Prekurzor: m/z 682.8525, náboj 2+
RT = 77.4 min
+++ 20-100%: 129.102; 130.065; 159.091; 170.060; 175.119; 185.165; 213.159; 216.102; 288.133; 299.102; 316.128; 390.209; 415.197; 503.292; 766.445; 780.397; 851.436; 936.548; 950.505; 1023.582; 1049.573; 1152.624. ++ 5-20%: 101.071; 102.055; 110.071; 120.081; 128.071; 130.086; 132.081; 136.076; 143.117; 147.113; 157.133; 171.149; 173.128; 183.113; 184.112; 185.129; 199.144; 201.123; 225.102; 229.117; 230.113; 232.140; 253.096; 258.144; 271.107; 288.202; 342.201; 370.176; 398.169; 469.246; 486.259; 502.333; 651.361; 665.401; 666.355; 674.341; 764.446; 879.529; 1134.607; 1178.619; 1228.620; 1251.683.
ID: WEVVANYIGTGR
How sure: almost certain, 99%
Mods: none
Intensity explained: 47%
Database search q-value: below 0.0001
Stretches of unproven order: G9-T10
Peaks accounted for: Imm-E 102.055, Imm-Y 136.076, Imm-W 159.091, int(VV-CO) 171.149, y1 175.119, int(VV) 199.144, int(EV-CO) 201.123, int(EV) 229.117, y2 232.140, a2 288.133, b2 316.128, y4 390.209, b3 415.197, y5 503.292, y6 666.355, prec-NH3++ 674.341, y7 780.397, y8 851.436, y9 950.505, y10 1049.573, y11 1178.619
Likely co-fragmented peptide: IVESGLTYTIIR, charge 2, m/z 682.90; its peaks: b2 213.159, y2 288.202, b3 342.201, b5 486.259, y4 502.333, y5 665.401, y6 766.445, y7 879.529, y8 936.548, y9 1023.582, y10 1152.624

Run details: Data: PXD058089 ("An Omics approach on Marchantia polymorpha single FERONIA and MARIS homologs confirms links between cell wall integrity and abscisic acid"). Derived from Marchantia polymorpha. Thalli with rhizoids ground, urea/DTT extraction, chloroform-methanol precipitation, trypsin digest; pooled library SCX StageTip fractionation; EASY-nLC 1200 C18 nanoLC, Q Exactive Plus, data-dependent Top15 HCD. Conditions of this sample: run type: fraction series; material: thallus with rhizoids; pooled conditions: Tak-1, Tak-2, Mpfer-1, Mpmri-1; extract: strong cation exchange fractionation; fraction: SCX fraction 8. Digested with trypsin. MS/MS on Q Exactive Plus, fragmentation by HCD.